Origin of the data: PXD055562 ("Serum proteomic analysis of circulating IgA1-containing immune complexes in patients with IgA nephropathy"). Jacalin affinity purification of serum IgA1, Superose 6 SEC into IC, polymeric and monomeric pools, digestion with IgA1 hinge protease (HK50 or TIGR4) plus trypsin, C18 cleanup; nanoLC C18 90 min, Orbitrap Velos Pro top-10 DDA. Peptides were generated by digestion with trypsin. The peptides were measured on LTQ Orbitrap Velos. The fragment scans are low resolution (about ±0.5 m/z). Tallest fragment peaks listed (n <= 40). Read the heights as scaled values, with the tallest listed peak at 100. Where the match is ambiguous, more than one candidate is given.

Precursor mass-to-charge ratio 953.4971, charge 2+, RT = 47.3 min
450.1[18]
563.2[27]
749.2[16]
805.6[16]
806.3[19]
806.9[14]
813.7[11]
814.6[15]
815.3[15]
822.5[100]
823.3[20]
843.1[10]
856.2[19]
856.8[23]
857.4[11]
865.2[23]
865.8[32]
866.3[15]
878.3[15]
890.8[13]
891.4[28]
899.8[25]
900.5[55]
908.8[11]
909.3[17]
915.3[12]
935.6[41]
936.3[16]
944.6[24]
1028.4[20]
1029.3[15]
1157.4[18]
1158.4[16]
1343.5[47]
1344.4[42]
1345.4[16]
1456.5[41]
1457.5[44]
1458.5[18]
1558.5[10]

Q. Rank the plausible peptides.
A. FDPAKLDQIESVITATSA [confident, 99%]

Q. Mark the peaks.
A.
ion	m/z
y5+	450.1
y6+	563.2
y8+	749.2
y9+	878.3
y16++	822.5
b8+	915.3
b9+	1028.4
b10+	1157.4
b12+	1343.5
b13+	1456.5
b16++	865.8
parent-H2O++	944.6
b9+ M+1	1029.3
b10+ M+1	1158.4
b12+ M+1	1344.4